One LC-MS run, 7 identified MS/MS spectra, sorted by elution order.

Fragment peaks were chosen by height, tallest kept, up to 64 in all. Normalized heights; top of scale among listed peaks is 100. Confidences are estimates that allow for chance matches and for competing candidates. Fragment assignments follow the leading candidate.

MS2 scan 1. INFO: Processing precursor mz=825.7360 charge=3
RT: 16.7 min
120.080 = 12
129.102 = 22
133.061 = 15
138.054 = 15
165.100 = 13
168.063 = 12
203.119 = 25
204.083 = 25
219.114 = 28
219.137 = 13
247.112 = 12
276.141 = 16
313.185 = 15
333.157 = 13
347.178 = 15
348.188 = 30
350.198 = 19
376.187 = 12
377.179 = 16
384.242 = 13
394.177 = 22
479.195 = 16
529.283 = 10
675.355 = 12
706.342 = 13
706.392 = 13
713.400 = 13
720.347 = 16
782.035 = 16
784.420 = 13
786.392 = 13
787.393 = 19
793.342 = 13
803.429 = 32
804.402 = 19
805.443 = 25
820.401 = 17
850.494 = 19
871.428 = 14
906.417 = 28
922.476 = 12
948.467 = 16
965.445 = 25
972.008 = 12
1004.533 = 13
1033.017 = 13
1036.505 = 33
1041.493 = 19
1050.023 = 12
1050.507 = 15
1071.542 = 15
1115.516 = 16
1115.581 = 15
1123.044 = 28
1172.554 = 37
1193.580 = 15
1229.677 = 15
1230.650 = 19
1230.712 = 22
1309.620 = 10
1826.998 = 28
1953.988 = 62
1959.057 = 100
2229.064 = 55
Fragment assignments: 1036.505 y9, 1953.988 y17, 2229.064 y19, 247.112 b2, 394.177 b3, 720.347 b12^2+, 804.402 b14^2+, 1115.516 b19^2+, 1172.554 b20^2+, 1033.017 y18-17^2+, 713.400 b7-64, 1050.507 b9-18, 219.114 a2, 313.185 QAL internal, 120.080 immonium F
Putative IDs: {"M(ox)VFQALAQYQKDAPDHQELNL": "probable, 90%"}
Mods: oxidation on M1
Theoretical neutral mass: 2474.1900 Da
Share of listed intensity explained: 28%
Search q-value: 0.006
Protein: Complement C3 (C3, P01024)
Protein's organism: Homo sapiens
Order not shown by the fragments: M1-V2, A5-D12, A13-P14, D15-L19

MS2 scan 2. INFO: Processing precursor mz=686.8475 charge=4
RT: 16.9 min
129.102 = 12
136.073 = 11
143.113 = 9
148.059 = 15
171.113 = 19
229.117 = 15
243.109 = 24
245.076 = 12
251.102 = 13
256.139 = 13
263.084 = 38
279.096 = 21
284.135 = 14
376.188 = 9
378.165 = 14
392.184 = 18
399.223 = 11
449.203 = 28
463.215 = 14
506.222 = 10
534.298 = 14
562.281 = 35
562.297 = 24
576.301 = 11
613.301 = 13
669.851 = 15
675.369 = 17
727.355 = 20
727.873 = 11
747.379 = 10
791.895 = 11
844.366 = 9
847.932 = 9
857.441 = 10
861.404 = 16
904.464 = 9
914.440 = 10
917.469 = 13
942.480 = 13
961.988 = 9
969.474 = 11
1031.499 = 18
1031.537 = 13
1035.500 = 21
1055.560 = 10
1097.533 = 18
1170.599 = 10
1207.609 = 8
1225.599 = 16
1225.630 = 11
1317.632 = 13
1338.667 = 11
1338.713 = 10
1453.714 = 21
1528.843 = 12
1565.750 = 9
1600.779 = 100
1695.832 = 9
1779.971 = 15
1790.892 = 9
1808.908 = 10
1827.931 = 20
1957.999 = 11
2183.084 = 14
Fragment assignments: 148.059 y1, 263.084 y2, 969.474 y8, 1317.632 y11, 1600.779 y13, 857.441 y14^2+, 1827.931 y15, 914.440 y15^2+, 1035.500 y17^2+, 2183.084 y18, 171.113 b2, 399.223 b4, 562.281 b5, 675.369 b6, 917.469 b8, 1031.499 b9, 245.076 y2-18, 791.895 y13-18^2+, 1695.832 y14-18, 1055.560 b18-17^2+, 229.117 ID internal, 243.109 NQ internal, 251.102 DY-28 internal, 279.096 DY internal, 463.215 AIDY internal, 506.222 DYIN internal
Putative IDs: {"VAIDYINQNLPWGYKHTLNQIDE": "confident, 99%"}
Mods: none
Theoretical neutral mass: 2743.3606 Da
Share of listed intensity explained: 50%
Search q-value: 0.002
Protein: Alpha-2-HS-glycoprotein (AHSG, P02765)
Protein's organism: Homo sapiens
Order not shown by the fragments: V1-A2, I3-D4, N7-Q8, P11-W12, G13-K15, H16-I21

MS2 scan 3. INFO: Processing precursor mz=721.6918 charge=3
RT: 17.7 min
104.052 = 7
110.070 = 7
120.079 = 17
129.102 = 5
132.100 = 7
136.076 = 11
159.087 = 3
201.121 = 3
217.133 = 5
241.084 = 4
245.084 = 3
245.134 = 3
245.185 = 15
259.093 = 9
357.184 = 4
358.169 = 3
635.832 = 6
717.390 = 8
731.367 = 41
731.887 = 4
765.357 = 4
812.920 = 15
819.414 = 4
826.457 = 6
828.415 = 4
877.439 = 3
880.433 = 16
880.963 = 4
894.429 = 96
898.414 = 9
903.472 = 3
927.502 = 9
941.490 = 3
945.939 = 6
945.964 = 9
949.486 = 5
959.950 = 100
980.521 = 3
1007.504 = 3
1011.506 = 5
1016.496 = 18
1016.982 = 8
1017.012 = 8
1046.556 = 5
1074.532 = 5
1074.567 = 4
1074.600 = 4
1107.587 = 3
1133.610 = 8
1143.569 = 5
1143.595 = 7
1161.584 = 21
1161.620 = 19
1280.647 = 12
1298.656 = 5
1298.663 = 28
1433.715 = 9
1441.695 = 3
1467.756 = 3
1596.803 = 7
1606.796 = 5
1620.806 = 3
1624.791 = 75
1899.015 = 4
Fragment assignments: 132.100 y1, 245.185 y2, 826.457 b9, 927.502 b10, 1074.567 b11, 1298.663 b13, 731.367 b14^2+, 1624.791 b15, 894.429 b16^2+, 959.950 b17^2+, 1016.496 b18^2+, 1143.595 b12-18, 1280.647 b13-18, 1606.796 b15-18, 1596.803 a15, 245.134 MI internal, 104.052 immonium M, 110.070 immonium H, 120.079 immonium F, 136.076 immonium Y
Putative IDs: {"NLRAVGSGATFSHYYYMIL": "confident, 99%"}
Mods: none
Theoretical neutral mass: 2162.0619 Da
Share of listed intensity explained: 64%
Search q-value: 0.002
Order not shown by the fragments: N1-A9, S12-H13

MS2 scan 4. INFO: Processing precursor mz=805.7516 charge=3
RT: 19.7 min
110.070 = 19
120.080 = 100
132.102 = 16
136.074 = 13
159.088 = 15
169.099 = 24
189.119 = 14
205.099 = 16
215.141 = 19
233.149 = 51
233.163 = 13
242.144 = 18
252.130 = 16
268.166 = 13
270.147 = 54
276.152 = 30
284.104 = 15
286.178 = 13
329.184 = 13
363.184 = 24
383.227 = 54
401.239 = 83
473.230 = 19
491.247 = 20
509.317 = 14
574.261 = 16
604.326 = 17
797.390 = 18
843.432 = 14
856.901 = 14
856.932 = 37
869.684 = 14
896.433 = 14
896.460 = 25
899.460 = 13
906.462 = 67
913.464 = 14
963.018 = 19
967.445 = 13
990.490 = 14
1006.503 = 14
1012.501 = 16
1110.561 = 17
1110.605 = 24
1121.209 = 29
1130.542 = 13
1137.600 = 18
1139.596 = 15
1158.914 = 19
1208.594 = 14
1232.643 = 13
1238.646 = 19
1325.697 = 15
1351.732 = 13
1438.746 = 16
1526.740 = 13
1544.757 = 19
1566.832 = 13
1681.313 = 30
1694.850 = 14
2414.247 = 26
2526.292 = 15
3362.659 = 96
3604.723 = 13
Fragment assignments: 132.102 y1, 276.152 y3, 363.184 y4, 491.247 y5, 604.326 y6, 574.261 b5, 1544.757 b15, 856.932 b17^2+, 906.462 b18^2+, 963.018 b19^2+, 473.230 y5-18, 1238.646 y12-18, 169.099 b2-18, 797.390 b8-18, 1526.740 b15-18, 1694.850 b17-18, 268.166 PAV internal, 286.178 ALT internal, 329.184 LQS internal, 110.070 immonium H, 120.080 immonium F
Putative IDs: {"VSWNSGALTSGVHTFPAVLQSSGL": "probable, 90%"}
Mods: none
Theoretical neutral mass: 2414.2230 Da
Share of listed intensity explained: 36%
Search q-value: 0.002
Order not shown by the fragments: V1-S5, G6-F15, P16-A17, S22-G23

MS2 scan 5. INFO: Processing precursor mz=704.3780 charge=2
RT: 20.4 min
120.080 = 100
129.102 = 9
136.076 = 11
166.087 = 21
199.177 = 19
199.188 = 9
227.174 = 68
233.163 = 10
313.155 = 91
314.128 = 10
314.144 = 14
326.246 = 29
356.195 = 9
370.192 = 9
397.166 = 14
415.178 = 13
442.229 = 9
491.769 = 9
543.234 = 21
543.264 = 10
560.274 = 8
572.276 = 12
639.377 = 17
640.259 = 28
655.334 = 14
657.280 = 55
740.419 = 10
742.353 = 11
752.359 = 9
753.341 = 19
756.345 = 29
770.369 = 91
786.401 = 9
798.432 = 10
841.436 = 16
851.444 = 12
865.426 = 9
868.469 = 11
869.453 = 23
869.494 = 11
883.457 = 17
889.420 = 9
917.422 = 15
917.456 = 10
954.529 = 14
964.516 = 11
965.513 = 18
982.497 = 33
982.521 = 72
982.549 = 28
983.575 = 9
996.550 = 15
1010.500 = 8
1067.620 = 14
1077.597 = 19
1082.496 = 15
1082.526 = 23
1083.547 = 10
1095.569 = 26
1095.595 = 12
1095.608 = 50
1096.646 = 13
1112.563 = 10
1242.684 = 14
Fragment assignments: 166.087 y1, 313.155 y2, 1082.526 y9, 227.174 b2, 326.246 b3, 639.377 b6, 740.419 b7, 868.469 b8, 982.521 b9, 1095.608 b10, 1242.684 b11, 752.359 y6-17, 851.444 b8-17, 964.516 b9-18, 1077.597 b10-18, 199.177 a2, 954.529 a9, 1067.620 a10, 356.195 QNI internal, 120.080 immonium F
Putative IDs: {"IIVPTDTQNIFF": "confident, 99%"}
Mods: none
Theoretical neutral mass: 1406.7446 Da
Share of listed intensity explained: 45%
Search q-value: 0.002
Protein: Alpha-1-antichymotrypsin (SERPINA3, P01011)
Protein's organism: Homo sapiens
Order not shown by the fragments: P4-D6

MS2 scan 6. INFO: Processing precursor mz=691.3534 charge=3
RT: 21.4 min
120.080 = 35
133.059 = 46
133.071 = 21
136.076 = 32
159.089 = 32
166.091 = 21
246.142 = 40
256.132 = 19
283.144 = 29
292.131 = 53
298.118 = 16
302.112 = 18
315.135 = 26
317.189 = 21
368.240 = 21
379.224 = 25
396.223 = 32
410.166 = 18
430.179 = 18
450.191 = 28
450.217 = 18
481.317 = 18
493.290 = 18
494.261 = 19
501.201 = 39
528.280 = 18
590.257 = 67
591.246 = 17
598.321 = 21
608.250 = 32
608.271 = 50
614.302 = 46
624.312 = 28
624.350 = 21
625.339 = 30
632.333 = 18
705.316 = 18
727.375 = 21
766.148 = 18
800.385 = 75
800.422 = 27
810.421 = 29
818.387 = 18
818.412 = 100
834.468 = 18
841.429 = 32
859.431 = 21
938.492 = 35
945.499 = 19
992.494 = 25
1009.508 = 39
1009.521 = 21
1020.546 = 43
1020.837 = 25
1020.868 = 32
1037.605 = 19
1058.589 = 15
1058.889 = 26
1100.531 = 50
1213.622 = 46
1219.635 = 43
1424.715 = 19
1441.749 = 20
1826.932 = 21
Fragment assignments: 133.059 y1, 246.142 y2, 859.431 y7, 450.191 b4, 608.271 b6, 705.316 b7, 818.412 b8, 1100.531 b11, 1213.622 b12, 1441.749 b14, 1826.932 b17, 614.302 y5-17, 841.429 y7-18, 590.257 b6-18, 591.246 b6-17, 800.385 b8-18, 1424.715 b14-17, 256.132 GTP internal, 396.223 LPAN internal, 528.280 ILDW internal, 136.076 immonium Y
Putative IDs: {"SAYQGTPLPANILDWQALN": "confident, 99%"}
Mods: none
Theoretical neutral mass: 2071.0375 Da
Share of listed intensity explained: 42%
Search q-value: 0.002
Protein: Serum amyloid P-component (APCS, P02743)
Protein's organism: Homo sapiens
Order not shown by the fragments: S1-Q4, G5-T6, P9-N11, L13-D14, W15-A17

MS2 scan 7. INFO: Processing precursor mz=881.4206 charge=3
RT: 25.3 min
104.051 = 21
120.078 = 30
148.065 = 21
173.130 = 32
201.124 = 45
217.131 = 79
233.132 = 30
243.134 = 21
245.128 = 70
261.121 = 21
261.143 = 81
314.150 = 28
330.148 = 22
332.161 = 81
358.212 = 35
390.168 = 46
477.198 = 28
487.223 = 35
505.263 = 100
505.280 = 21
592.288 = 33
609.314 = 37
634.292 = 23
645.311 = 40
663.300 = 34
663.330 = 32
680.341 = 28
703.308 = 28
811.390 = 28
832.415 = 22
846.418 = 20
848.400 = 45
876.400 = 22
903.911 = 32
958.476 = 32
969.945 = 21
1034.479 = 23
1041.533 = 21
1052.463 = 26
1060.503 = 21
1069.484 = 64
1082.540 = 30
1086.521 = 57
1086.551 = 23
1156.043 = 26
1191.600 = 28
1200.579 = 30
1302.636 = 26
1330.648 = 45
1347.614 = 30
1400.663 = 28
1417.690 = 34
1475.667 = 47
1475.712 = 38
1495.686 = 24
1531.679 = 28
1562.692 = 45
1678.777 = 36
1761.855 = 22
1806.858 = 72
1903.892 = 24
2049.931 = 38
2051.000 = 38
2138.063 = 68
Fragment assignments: 261.143 y2, 505.263 y4, 1156.043 y19^2+, 201.124 b2, 332.161 b3, 663.330 b6, 1052.463 b9, 1069.484 b18^2+, 243.134 y2-18, 1475.712 y12-18, 2049.931 y17-17, 314.150 b3-18, 645.311 b6-18, 1034.479 b9-18, 1060.503 b18-18^2+, 173.130 a2, 358.212 PFL internal, 477.198 SPYE internal, 609.314 PLNFH internal, 104.051 immonium M, 120.078 immonium F
Putative IDs: {"SLMPFSPYEPLNFHAMFQPFLE": "probable, 90%"}
Mods: none
Theoretical neutral mass: 2641.2385 Da
Share of listed intensity explained: 37%
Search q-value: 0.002
Protein: Clusterin (CLU, P10909)
Protein's organism: Homo sapiens
Order not shown by the fragments: S1-L2, P4-S6, P7-E9, P10-Q18, P19-F20, L21-E22

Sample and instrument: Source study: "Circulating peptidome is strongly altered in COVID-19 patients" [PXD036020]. Organism(s): Homo sapiens. Sample conditions: material: citrate plasma; extract: peptides (anion exchange enrichment, C18 SPE); clinical group: SARS-CoV-2 negative control. Note that the peptides were measured with no protease digestion. Data acquired on Q Exactive Plus.